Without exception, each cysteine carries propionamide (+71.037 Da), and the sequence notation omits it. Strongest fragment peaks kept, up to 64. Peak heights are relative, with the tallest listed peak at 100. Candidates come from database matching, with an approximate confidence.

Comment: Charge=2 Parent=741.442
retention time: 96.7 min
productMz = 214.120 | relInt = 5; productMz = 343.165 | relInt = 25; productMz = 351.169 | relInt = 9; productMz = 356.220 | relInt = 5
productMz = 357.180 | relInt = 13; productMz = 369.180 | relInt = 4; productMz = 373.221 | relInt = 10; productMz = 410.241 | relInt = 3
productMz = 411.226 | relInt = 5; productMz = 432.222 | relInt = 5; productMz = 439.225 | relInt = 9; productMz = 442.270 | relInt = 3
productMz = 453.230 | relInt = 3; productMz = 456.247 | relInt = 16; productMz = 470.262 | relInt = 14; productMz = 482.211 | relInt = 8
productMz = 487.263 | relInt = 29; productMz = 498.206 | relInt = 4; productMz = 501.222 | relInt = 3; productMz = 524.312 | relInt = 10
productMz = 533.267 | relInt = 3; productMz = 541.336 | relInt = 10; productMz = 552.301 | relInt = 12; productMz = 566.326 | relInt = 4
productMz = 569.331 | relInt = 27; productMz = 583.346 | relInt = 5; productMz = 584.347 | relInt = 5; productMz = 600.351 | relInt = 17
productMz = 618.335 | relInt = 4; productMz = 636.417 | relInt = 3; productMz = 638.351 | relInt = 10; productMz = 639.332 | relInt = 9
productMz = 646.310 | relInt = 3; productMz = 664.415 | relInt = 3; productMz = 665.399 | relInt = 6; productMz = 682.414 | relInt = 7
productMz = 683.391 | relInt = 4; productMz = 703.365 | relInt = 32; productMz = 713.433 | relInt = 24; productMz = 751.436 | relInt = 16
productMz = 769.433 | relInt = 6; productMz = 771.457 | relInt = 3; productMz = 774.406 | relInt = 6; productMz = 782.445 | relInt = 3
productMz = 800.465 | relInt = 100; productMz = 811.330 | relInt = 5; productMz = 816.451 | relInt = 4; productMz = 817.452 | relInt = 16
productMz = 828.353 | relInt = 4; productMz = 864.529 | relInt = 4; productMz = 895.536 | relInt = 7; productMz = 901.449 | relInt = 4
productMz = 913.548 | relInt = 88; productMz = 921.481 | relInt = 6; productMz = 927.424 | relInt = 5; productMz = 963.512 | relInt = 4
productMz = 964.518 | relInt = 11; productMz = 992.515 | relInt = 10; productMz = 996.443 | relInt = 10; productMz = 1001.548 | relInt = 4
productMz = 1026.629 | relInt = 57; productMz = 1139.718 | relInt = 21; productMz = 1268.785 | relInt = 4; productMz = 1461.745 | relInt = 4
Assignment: VNELLLSILNPTR
Confidence: 0.99
Modifications: none; Formula: C66H116N18O20; Calculated monoisotopic mass: 1480.8613 Da; Explained intensity: 66%; Backbone bonds with an ion: 9 of 12; Protein's organism: Homo sapiens; Measured neutral mass: 1480.869 Da; Residues whose order the peaks leave open: V1-N2, P11-R13
What each peak is: [(800.465, "y7"), (913.548, "y8"), (1026.629, "y9"), (487.263, "y4"), (569.331, "b5"), (343.165, "b3"), (713.433, "y6"), (1139.718, "y10"), (600.351, "y5"), (751.436, "b7-H2O"), (456.247, "b4"), (470.262, "int(NELL)"), (357.180, "int(NEL)"), (552.301, "b5-NH3"), (541.336, "a5"), (373.221, "y3"), (895.536, "y8-H2O"), (682.414, "b6"), (356.220, "int(ELL)"), (214.120, "b2"), (864.529, "b8-H2O"), (683.391, "y12-NH3^2")]

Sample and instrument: This one is from Homo sapiens. Conditions of this sample: material: cerebral cortex; clinical group: Alzheimer disease; extract: sarkosyl-insoluble fraction. The protease used was trypsin. Acquisition was done on timsTOF Pro.